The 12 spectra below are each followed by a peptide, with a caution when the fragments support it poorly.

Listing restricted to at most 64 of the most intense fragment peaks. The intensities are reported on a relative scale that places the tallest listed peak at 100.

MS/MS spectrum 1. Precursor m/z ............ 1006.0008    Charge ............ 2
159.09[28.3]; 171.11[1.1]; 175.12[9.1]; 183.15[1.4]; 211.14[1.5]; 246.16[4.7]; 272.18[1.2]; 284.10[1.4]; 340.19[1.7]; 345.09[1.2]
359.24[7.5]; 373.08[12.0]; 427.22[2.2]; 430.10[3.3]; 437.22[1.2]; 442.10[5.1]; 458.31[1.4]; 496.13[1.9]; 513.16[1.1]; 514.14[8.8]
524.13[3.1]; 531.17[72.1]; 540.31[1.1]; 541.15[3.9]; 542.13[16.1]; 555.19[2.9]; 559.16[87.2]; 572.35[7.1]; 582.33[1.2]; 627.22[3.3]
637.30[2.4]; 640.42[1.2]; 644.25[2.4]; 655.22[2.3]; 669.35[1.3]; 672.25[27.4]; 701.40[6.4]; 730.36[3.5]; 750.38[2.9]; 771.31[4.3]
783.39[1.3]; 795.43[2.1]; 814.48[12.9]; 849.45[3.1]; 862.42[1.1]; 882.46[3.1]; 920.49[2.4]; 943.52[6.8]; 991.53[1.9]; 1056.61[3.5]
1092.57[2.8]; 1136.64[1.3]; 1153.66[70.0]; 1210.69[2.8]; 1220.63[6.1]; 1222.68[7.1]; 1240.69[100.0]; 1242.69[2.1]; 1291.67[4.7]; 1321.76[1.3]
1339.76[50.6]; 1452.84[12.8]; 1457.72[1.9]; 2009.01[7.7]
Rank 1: C[Pyro-carbamidomethyl]DNWLVSPLEIENVLAR
Estimated probability: 0.70
Fragment assignments:
W immonium: 159.09
y1: 175.12
internal PL-CO: 183.15
internal PL: 211.14
y2: 246.16
internal PLE: 340.19
a3: 345.09
y3: 359.24
b3: 373.08
internal SPLE: 427.22
y4: 458.31
a4: 531.17
b4-H2O: 541.15
b4-NH3: 542.13
b4: 559.16
y5: 572.35
a5: 644.25
b5-NH3: 655.22
b5: 672.25
y6: 701.40
b6: 771.31
y7: 814.48
y8: 943.52
y9: 1056.61
y10-NH3: 1136.64
y10: 1153.66
y11-H2O: 1222.68
y11: 1240.69
y12-H2O: 1321.76
y12: 1339.76
y13: 1452.84

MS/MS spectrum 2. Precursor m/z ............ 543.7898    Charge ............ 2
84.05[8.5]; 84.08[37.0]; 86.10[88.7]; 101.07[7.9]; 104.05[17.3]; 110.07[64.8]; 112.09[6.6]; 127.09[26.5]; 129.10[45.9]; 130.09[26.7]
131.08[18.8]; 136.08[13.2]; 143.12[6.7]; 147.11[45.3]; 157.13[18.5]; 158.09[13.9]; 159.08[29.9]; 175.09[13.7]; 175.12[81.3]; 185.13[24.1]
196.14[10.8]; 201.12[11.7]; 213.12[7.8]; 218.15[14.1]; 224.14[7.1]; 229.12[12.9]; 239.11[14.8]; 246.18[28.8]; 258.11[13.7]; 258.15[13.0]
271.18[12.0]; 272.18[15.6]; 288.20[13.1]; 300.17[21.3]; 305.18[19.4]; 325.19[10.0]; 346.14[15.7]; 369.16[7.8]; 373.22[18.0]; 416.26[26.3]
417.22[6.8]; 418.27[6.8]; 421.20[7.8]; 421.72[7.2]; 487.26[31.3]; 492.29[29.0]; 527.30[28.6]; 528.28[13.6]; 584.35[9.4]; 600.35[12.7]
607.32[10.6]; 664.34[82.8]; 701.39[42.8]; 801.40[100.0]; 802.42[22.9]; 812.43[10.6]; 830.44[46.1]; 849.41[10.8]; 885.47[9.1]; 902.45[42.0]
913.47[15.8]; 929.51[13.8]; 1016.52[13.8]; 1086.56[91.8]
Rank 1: IATHGDGFLR
Estimated probability: 0.99
PTMs: none; Chemical formula: C48H75N15O14; Mass error: +3.0 ppm; Protein match: Antitoxin (SRIMR7_13220, A0ABY3YYJ5); Species: Streptomyces rimosus; Residues whose order the peaks leave open: I1-A2, G7-F8
Fragment assignments:
L/I immonium: 86.10
H immonium: 110.07
R-NH3 immonium: 112.09
a2: 157.13
y1-NH3: 158.09
y1: 175.12
b2: 185.13
y2-NH3: 271.18
y2: 288.20
y4: 492.29
y5: 607.32
y6: 664.34
y7: 801.40
y8: 902.45
prec: 1086.56

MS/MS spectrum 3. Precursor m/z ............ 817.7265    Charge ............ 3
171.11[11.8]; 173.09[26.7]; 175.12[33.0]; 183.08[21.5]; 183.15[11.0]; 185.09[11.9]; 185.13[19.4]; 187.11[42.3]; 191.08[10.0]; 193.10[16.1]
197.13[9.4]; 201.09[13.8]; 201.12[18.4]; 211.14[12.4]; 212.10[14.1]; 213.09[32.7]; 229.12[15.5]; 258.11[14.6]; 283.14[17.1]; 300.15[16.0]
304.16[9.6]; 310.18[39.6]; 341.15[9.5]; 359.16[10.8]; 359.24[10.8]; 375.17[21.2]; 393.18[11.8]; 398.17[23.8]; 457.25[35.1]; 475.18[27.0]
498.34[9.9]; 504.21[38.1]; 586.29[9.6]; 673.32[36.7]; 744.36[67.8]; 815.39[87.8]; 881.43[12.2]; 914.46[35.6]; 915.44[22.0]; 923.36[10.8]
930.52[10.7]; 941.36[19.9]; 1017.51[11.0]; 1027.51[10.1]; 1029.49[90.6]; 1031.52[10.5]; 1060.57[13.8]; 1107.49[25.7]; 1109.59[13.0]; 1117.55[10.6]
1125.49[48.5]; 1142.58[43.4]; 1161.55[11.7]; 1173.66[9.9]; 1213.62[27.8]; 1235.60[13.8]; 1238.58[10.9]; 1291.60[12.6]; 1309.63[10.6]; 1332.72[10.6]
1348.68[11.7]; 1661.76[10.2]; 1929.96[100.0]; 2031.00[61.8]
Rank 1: EAGYTPGQDIALALDVAASEFYK plus a sodium ion in place of a proton (+21.982 Da), site not determined
Estimated probability: 0.90
Protein match: Enolase (eno2, A0ABY3Z4Z2); Species: Streptomyces rimosus
Fragment assignments:
internal VA: 171.11
a2: 173.09
b2-H2O: 183.08
internal IA: 185.13
b2: 201.09
internal LD-CO: 201.12
internal LD: 229.12
b3: 258.11
internal PGQ: 283.14
internal ALD: 300.15
y2: 310.18
internal AASE: 359.16
internal AGYT: 393.18
y3: 457.25
b5-H2O: 504.21
y4: 586.29
y5: 673.32
y6: 744.36
y7: 815.39
y8: 914.46
b9-H2O: 923.36
b9: 941.36
y9: 1029.49
y21-NH3 2+: 1117.55
b11: 1125.49
y10: 1142.58
y11: 1213.62
b12: 1238.58
b13-H2O: 1291.60
y18: 1929.96
y19: 2031.00

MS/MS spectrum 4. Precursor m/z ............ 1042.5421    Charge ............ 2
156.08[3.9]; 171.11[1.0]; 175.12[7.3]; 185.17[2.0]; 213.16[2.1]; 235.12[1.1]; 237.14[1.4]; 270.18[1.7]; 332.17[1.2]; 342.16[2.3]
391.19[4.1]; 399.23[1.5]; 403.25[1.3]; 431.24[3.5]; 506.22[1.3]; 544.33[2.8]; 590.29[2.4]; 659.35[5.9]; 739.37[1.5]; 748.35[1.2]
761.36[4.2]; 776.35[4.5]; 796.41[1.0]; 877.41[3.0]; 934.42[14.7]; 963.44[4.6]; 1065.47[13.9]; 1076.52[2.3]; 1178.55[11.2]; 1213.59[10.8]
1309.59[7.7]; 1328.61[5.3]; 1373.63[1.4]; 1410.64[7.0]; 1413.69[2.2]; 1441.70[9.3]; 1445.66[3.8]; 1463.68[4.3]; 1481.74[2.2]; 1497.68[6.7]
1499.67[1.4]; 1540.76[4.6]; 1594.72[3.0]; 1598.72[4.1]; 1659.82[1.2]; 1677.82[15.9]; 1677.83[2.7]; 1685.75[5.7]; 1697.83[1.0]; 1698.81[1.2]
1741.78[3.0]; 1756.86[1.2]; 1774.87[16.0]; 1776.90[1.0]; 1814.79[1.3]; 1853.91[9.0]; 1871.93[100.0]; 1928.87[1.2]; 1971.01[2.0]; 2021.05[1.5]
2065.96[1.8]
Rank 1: IVPPHVLDHLSQLEDTDR
Estimated probability: 0.99
PTMs: none; Chemical formula: C91H146N26O30; Mass error: -0.1 ppm; Protein match: Neutral metalloproteinase (prtS, A0ABY3Z6J2); Species: Streptomyces rimosus; Residues whose order the peaks leave open: S11-Q12, L13-E14, T16-D17
Fragment assignments:
y1: 175.12
a2: 185.17
b2: 213.16
internal PH: 235.12
internal HV: 237.14
internal PPH: 332.17
y3: 391.19
internal VPPH: 431.24
y4: 506.22
b5: 544.33
internal PPHVLD: 659.35
y6: 748.35
y8: 963.44
y9: 1076.52
y10: 1213.59
y11: 1328.61
y12: 1441.70
y13: 1540.76
y14-H2O: 1659.82
y14: 1677.82
y15-H2O: 1756.86
y15: 1774.87
y16-H2O: 1853.91
y16: 1871.93
y17: 1971.01

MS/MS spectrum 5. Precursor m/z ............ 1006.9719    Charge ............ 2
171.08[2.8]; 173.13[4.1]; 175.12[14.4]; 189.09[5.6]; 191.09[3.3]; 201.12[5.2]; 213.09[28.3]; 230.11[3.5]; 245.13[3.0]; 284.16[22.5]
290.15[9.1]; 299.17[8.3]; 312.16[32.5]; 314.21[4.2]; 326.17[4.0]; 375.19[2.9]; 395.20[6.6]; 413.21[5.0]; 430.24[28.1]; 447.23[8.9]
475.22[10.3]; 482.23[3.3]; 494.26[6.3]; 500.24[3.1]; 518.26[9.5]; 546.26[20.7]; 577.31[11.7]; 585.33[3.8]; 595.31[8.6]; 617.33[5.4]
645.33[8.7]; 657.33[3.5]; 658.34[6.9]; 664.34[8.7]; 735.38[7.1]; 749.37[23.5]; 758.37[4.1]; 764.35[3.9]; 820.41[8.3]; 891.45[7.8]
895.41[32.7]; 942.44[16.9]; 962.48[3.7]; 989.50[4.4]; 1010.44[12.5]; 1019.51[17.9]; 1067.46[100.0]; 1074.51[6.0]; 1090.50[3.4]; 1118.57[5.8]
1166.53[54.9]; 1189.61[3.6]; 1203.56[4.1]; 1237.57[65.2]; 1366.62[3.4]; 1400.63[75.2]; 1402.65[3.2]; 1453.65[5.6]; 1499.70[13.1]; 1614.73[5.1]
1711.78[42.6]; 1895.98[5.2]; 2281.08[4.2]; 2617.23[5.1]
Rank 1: LGQM[Oxidation]LSYEGGPVNWDMAK with an M+1 precursor
Estimated probability: 0.70
Fragment assignments:
y2-NH3: 201.12
b3: 299.17
y9-H2O 2+: 500.24
y6: 764.35
y10: 1074.51
y11: 1203.56
y12: 1366.62
y13: 1453.65

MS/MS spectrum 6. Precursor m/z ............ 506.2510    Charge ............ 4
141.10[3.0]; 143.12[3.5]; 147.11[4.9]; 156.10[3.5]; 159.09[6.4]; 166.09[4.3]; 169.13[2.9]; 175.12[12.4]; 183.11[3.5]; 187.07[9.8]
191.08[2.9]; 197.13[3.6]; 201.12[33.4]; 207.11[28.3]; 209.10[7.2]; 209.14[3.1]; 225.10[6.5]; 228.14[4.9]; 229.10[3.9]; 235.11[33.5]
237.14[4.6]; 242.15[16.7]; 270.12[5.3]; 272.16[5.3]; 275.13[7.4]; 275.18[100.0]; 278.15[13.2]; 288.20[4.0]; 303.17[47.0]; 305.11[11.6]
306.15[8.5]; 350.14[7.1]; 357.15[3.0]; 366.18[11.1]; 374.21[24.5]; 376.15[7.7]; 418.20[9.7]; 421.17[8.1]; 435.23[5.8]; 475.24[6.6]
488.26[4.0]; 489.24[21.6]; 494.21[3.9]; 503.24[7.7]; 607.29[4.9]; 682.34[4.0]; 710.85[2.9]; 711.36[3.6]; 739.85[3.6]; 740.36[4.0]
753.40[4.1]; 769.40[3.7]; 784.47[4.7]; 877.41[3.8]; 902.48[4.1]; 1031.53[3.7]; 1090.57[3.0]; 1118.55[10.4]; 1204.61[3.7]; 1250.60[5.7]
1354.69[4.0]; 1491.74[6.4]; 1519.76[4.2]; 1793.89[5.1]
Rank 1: DIHHVSEFDRLEIQHF
Estimated probability: 0.85
PTMs: none; Chemical formula: C91H132N26O27; Mass error: -0.3 ppm; Protein match: Inorganic pyrophosphatase (ppa, A0ABY3Z654); Species: Streptomyces rimosus; Residues whose order the peaks leave open: D1-I2, S6-E7, F8-E12, I13-H15
Fragment assignments:
y1: 166.09
a2: 201.12
b3: 366.18
a4: 475.24
b4: 503.24
y11 2+: 710.85
b12 2+: 739.85
b12 2+ 13C: 740.36
y9: 1204.61
y12: 1519.76
y14: 1793.89

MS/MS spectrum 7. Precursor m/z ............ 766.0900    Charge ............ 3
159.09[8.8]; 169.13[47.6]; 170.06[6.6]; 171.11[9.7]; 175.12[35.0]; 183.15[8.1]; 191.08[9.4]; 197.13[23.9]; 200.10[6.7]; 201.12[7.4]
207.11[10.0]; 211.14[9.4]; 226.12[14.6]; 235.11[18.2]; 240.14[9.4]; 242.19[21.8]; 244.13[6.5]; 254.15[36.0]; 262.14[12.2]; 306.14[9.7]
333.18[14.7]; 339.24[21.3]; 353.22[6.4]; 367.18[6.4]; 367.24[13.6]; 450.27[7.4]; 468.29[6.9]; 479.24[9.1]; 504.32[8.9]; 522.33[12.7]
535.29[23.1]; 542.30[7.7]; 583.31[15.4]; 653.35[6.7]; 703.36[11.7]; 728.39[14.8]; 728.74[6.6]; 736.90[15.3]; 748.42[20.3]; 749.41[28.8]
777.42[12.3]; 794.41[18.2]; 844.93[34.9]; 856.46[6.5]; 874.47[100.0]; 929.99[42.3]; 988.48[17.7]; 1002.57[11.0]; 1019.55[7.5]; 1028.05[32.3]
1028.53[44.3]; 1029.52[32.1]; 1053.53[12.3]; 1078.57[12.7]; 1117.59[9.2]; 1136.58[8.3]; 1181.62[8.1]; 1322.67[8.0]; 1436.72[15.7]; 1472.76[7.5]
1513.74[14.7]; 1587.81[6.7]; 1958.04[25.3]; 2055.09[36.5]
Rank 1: IKPVGITN[Deamidated]GQGLDKPPAYLADK
Estimated probability: 0.98
PTMs: deamidation on N8; Chemical formula: C104H170N26O32; Mass error: +0.3 ppm; Protein match: Siderophore-binding lipoprotein YfiY (yfiY3, A0ABY3Z1K9); Species: Streptomyces rimosus; Residues whose order the peaks leave open: I1-K2, G5-I6, G9-L12, P16-L19, D21-K22
Fragment assignments:
internal PV-CO: 169.13
internal GI: 171.11
internal PV: 197.13
b4-NH3 2+: 211.14
b2: 242.19
y2-H2O: 244.13
internal PVG: 254.15
y2: 262.14
y3: 333.18
b3: 339.24
internal PVGI: 367.24
internal PPAYL: 542.30
internal PVGITN[Deamidated]: 583.31
y19 3+: 653.35
y14-NH3 2+: 728.39
y14 2+: 736.90
y7: 777.42
y15 2+: 794.41
y16 2+: 844.93
y8-H2O: 856.46
y8: 874.47
y18 2+: 929.99
y9: 1002.57
y20-NH3 2+: 1019.55
y20 2+: 1028.05
y10: 1117.59
y14: 1472.76
y15: 1587.81
y19: 1958.04
y20: 2055.09

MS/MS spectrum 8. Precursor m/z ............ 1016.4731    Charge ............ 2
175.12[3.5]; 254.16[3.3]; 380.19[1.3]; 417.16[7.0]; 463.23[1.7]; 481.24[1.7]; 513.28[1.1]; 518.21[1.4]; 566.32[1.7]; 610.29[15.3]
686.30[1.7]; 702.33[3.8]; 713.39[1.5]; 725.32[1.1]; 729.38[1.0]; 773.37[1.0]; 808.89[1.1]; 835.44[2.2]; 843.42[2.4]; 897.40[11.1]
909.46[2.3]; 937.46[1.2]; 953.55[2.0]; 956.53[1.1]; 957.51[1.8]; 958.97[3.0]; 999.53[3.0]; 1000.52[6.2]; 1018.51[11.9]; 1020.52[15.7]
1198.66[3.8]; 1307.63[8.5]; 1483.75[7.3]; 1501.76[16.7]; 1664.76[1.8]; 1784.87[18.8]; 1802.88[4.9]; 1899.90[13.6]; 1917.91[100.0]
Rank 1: DPRPSGDGPQKPGGPATPADD
Estimated probability: 0.90
PTMs: none; Chemical formula: C84H130N26O33; Mass error: +1.1 ppm; Protein match: Chaplin domain-containing protein (SRIMR7_33170, A0ABY3Z9N9); Species: Streptomyces rimosus; Residues whose order the peaks leave open: P2-G6, G8-K11, P12-G14, P15-A16, P18-D21
Fragment assignments:
internal PGGPA: 380.19
y4: 417.16
internal PGGPAT: 481.24
y5: 518.21
b6: 610.29
y7: 686.30
b7: 725.32
y10: 897.40
y20 2+: 958.97
y14: 1307.63
y20-NH3: 1899.90

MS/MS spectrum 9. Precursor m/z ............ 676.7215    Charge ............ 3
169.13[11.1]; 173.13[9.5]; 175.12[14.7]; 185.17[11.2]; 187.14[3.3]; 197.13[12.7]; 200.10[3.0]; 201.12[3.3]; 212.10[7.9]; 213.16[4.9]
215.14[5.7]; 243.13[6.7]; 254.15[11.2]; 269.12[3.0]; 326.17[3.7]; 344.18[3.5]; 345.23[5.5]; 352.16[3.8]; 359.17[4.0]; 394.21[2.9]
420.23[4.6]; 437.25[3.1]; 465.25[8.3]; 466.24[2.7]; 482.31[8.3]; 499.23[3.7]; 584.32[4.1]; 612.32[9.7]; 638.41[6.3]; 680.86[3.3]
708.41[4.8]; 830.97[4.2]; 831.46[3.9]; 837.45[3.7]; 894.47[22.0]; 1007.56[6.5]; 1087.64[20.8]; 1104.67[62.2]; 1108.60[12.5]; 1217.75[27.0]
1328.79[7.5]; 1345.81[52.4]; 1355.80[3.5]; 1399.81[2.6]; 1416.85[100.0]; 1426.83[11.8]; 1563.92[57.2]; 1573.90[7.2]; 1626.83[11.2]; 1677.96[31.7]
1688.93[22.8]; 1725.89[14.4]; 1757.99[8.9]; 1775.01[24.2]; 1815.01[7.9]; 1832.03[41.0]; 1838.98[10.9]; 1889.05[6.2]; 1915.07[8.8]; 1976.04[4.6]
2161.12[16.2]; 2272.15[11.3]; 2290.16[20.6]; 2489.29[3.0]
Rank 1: [Delta:H(2)C(2)]-LGGPNFAQIPVNRPVAPVR
Estimated probability: 0.85
PTMs: an acetaldehyde adduct on the N-terminus; Mass error: -0.1 ppm; Protein match: Catalase (katE, A0ABY3ZCM1); Species: Streptomyces rimosus; Residues whose order the peaks leave open: P10-R13, P14-V18
Fragment assignments:
a2: 169.13
y1: 175.12
b2: 197.13
internal AQ: 200.10
internal PN: 212.10
b3: 254.15
internal GPN: 269.12
internal PNF: 359.17
a5: 437.25
b5: 465.25
a6: 584.32
b6: 612.32
y6: 638.41
y15-NH3 2+: 830.97
y10-NH3: 1087.64
y10: 1104.67
y11: 1217.75
y12-NH3: 1328.79
y12: 1345.81
y13-NH3: 1399.81
y13: 1416.85
y14: 1563.92
y15: 1677.96
y16-NH3: 1757.99
y16: 1775.01
y17-NH3: 1815.01
y17: 1832.03
y18: 1889.05

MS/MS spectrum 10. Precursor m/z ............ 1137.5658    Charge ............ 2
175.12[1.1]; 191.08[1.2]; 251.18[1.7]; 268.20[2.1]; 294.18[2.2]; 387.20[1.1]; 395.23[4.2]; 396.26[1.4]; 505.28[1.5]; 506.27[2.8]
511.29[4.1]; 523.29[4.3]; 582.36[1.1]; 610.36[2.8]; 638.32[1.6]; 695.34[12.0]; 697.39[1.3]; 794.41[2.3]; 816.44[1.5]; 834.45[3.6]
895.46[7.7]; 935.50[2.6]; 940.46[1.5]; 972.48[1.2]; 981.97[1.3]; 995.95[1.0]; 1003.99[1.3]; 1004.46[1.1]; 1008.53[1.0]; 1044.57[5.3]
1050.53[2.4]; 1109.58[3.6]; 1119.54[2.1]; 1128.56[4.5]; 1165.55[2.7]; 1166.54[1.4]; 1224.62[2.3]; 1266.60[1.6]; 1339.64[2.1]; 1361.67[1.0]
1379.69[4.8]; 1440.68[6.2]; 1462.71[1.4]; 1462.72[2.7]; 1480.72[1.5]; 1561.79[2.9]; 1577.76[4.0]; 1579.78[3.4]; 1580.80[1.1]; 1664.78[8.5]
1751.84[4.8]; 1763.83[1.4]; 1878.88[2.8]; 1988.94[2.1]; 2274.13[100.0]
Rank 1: [Delta:H(2)C(2)]-LKQDVSHTDDTITVGDQTFK
Estimated probability: 0.85
PTMs: an acetaldehyde adduct on the N-terminus; Mass error: -0.2 ppm; Protein match: Glyceraldehyde-3-phosphate dehydrogenase 2 (gap2, A0ABY3Z951); Species: Streptomyces rimosus; Residues whose order the peaks leave open: L1-K2, F19-K20
Fragment assignments:
b2-NH3: 251.18
b2: 268.20
y2: 294.18
y3: 395.23
b3: 396.26
y4-H2O: 505.28
y4-NH3: 506.27
b4: 511.29
y4: 523.29
a5: 582.36
b5: 610.36
y5: 638.32
y6: 695.34
b6: 697.39
y7: 794.41
b7-H2O: 816.44
b7: 834.45
y8: 895.46
b8: 935.50
b17 2+: 940.46
b18-H2O 2+: 981.97
y9: 1008.53
b9: 1050.53
y10: 1109.58
prec-H2O 2+: 1128.56
b10: 1165.55
y11: 1224.62
b11: 1266.60
y12: 1339.64
b12-H2O: 1361.67
b12: 1379.69
y13: 1440.68
b13-H2O: 1462.72
b13: 1480.72
b14-H2O: 1561.79
y14: 1577.76
b14: 1579.78
y15: 1664.78
b16: 1751.84
y16: 1763.83
y17: 1878.88
y18-H2O: 1988.94
prec: 2274.13

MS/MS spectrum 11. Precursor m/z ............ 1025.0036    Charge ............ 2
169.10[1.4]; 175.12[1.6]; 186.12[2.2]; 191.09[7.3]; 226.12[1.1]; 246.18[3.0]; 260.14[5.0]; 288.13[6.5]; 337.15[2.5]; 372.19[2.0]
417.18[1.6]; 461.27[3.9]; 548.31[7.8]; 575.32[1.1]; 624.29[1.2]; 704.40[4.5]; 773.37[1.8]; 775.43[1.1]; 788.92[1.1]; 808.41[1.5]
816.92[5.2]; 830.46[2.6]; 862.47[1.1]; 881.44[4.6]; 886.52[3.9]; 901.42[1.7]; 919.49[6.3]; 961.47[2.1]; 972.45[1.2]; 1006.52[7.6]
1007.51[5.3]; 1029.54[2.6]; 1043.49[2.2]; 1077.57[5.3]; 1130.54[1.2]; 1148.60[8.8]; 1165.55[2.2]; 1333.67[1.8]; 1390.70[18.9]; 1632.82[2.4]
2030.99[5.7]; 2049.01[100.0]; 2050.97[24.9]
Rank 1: TWEGK[Carbamidomethyl]GGQAASGSAGVSSQVK
Estimated probability: 0.75
Fragment assignments:
y2: 246.18
a2: 260.14
b2: 288.13
internal EGK[Carbamidomethyl]: 372.19
b3: 417.18
y4: 461.27
y5: 548.31
y7: 704.40
b7: 773.37
y8: 775.43
y18-NH3 2+: 808.41
y18 2+: 816.92
y9: 862.47
y19 2+: 881.44
b8: 901.42
y10: 919.49
b9: 972.45
y11: 1006.52
b10: 1043.49
y12: 1077.57
b11: 1130.54
y13: 1148.60
y15: 1333.67
y16: 1390.70
y18: 1632.82
prec: 2049.01

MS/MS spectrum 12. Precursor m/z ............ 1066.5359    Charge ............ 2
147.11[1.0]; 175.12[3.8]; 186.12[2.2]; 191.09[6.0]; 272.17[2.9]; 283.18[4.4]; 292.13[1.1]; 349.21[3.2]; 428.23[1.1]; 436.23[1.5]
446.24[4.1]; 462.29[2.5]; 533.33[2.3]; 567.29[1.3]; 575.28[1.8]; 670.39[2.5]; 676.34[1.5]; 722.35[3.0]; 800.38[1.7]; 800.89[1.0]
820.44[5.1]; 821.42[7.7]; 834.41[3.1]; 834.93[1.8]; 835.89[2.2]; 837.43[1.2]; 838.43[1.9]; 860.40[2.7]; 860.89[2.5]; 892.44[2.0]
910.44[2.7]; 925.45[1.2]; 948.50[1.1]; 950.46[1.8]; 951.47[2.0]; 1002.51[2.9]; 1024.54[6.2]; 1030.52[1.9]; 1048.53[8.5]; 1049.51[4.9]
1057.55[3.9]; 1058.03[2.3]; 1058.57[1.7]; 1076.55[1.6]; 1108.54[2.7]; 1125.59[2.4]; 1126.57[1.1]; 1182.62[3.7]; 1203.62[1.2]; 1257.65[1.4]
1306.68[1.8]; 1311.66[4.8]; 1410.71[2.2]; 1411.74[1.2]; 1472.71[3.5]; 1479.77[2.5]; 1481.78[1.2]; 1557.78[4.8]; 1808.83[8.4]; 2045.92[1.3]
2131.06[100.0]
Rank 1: PGKYEFVEGTPEQHALTTK
Estimated probability: 0.99
PTMs: none; Chemical formula: C96H146N24O31; Mass error: -0.6 ppm; Protein match: Flavin-dependent thymidylate synthase (thyX, A0ABY3YYY9); Species: Streptomyces rimosus; Residues whose order the peaks leave open: P1-K3, P11-Q13
Fragment assignments:
y1: 147.11
b3: 283.18
y3: 349.21
b4-H2O: 428.23
b4: 446.24
y4: 462.29
y5: 533.33
b5: 575.28
y6: 670.39
internal PEQHAL: 676.34
b6: 722.35
b14 2+: 800.38
b7: 821.42
y15-H2O 2+: 834.93
b15 2+: 835.89
b16 2+: 892.44
y16 2+: 925.45
b8: 950.46
b8 13C: 951.47
y9: 1024.54
prec-NH3 2+: 1058.03
b10: 1108.54
y10: 1125.59
y11: 1182.62
y12: 1311.66
y13: 1410.71
y14: 1557.78

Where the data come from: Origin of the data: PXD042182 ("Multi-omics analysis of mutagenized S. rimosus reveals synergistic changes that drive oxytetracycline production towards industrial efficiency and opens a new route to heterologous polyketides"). Species of origin: Streptomyces rimosus subsp. rimosus. The peptides result from digestion with trypsin. The instrument used was Q Exactive HF. Note that fragments of known charge are reported as if singly charged.